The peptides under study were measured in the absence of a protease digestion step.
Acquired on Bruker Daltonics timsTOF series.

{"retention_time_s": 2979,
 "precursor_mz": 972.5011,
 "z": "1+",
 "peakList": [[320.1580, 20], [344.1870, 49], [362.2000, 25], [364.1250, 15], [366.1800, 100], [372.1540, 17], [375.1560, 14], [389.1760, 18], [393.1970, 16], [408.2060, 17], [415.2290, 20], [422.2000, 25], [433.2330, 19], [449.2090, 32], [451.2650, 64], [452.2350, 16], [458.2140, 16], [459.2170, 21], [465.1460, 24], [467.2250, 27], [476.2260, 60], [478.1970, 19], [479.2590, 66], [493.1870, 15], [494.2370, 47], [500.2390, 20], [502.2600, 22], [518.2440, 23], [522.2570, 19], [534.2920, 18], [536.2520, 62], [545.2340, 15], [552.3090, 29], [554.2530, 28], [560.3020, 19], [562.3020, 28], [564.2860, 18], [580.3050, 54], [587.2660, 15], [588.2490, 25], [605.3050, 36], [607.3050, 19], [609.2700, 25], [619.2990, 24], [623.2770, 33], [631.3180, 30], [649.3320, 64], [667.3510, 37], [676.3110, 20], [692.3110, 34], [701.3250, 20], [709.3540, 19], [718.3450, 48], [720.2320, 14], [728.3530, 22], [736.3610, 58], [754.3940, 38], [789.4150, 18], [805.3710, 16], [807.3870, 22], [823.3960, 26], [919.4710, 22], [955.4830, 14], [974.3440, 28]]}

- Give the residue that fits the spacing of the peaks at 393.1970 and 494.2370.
  Observed difference: 101.0400. Matching residue: threonine (T). Residue mass: 101.0477.

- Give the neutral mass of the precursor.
  Mass (neutral) 971.494 Da, computed as (m/z − 1.00728) × 1.

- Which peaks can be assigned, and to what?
  y4 at 393.1970, y5 at 494.2370, b3 at 366.1800, b4 at 479.2590, b5 at 580.3050, b6 at 667.3510, b7 at 754.3940, y5-H2O at 476.2260, b5-H2O at 562.3020, b6-H2O at 649.3320, b7-H2O at 736.3610, b8-H2O at 823.3960, a4 at 451.2650, a5 at 552.3090, precursor-NH3 at 955.4830, internal-FIT at 362.2000

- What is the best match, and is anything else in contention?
  * FAFITSSSL (prob. 0.99)

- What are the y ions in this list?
  y4 and y5.

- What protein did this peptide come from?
  DmX-like protein 2 (DMXL2, Q8TDJ6), residues 2858 to 2866.

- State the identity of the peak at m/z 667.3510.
  The signal at m/z 667.3510 is annotated b6: the first 6 residues (FAFITS), charge 1+.

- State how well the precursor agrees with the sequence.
  The deviation from the calculated m/z of 972.5037 is -2.6 ppm.